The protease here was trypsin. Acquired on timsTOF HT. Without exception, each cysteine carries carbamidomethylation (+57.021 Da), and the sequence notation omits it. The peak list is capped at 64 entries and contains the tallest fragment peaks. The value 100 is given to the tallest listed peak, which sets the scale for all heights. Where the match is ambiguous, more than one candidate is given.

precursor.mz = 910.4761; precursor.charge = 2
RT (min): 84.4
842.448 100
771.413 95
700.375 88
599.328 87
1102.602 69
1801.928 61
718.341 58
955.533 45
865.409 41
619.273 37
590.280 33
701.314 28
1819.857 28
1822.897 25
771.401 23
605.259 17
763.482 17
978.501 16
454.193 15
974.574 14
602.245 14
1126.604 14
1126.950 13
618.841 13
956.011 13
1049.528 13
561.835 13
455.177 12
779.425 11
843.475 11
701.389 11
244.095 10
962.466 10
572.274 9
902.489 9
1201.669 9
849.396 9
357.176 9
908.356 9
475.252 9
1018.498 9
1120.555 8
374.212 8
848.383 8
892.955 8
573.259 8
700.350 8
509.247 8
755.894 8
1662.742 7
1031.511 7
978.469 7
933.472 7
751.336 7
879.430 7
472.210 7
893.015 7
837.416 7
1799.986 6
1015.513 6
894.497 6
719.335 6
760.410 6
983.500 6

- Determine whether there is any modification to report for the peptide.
  The answer is no.

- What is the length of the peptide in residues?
  16 residues.

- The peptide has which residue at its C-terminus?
  R (arginine).

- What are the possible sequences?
  QDIDFVFLAATPQQAR
Confidence in the match: 0.99

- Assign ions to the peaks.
  842.448: y8, 771.413: y7, 700.375: y6, 599.328: y5, 1102.602: y10, 718.341: b6, 955.533: y9, 865.409: b7, 619.273: b5, 701.314: b6-NH3, 978.501: b8, 454.193: b4-H2O, 602.245: b5-NH3, 1049.528: b9, 455.177: b4-NH3, 244.095: b2, 1201.669: y11, 357.176: b3, 475.252: internal IDFV, 1120.555: b10, 374.212: y3, 848.383: b7-NH3, 1031.511: b9-H2O, 472.210: b4, 837.416: a7

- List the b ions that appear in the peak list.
  b2, b3, b4, b5, b6, b7, b8, b9 and b10.

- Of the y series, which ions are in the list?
  y3, y5, y6, y7, y8, y9, y10 and y11.

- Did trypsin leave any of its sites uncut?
  No missed sites.